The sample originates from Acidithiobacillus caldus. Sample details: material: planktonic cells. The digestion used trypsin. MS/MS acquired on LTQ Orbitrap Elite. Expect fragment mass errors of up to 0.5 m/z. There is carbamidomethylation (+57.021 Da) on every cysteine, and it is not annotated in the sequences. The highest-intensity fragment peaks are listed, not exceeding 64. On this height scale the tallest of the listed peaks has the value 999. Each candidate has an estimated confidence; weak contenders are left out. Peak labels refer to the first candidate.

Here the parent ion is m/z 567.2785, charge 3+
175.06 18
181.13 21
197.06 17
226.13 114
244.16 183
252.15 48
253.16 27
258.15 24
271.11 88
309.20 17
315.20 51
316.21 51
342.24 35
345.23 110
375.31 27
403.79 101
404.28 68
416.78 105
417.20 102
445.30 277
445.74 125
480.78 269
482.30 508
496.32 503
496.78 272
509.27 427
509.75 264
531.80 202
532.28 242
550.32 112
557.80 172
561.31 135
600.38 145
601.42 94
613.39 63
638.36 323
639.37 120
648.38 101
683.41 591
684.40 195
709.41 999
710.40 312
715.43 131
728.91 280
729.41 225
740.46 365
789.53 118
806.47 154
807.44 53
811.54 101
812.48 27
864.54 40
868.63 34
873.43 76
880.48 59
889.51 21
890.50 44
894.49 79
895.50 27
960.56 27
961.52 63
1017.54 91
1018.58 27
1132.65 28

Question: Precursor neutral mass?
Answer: 1698.814 Da, i.e. (m/z − 1.00728) × 3.

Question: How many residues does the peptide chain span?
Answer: Length: 17 residues.

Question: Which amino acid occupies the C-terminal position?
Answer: Lysine, i.e. K.

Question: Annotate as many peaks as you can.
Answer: y2-H2O 226.13; y2 244.16; b3 271.11; y3 315.20; b7++ 342.24; y7++ 403.79; y8++ 445.30; y9++ 480.78; b11++ 496.32; y10++ 509.27; b12++ 531.80; b6-H2O 550.32; y11-H2O++ 557.80; prec-H2O+++ 561.31; b13++ 613.39; y5 638.36; y5 13C 639.37; b7 683.41; b7 13C 684.40; y6 709.41; y6 13C 710.40; y14++ 715.43; b15++ 728.91; b8 740.46; y7 806.47; y7 13C 807.44; b9 811.54; b9 13C 812.48; y8 889.51; b10 894.49; b10 13C 895.50; y9 960.56; y10 1017.54; y10 13C 1018.58; y11 1132.65

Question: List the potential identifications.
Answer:
* GGRPVTDGAT[Dehydrated]PAYCAPK [0.90]